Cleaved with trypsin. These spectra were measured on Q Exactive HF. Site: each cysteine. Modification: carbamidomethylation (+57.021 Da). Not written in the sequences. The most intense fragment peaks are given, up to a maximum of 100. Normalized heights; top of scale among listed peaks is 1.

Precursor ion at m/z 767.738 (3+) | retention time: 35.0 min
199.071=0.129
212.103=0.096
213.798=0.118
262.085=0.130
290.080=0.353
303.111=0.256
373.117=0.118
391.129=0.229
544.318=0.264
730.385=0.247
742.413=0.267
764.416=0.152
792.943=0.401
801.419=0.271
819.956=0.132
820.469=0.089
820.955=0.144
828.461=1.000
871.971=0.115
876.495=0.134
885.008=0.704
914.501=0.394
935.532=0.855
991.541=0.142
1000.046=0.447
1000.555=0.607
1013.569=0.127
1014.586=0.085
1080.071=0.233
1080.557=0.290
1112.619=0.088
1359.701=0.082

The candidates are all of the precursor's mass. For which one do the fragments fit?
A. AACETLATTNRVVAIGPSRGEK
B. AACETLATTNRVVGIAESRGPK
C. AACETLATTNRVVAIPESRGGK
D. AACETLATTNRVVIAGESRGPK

D, i.e. AACETLATTNRVVIAGESRGPK.

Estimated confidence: firm
Peak labels:
828.461,y16^2+
935.532,y18^2+
885.008,y17^2+
1000.555,y19^2+ 13C
1000.046,y19^2+
792.943,y15^2+
914.501,y9
290.080,int. CE
801.419,y8
742.413,y14^2+
544.318,y5
303.111,b3
730.385,y7
1080.071,y20^2+
391.129,int. CET
991.541,y19-NH3^2+
876.495,y17-NH3^2+
819.956,y16-NH3^2+
262.085,int. CE-CO
1013.569,y10
373.117,int. CET-H2O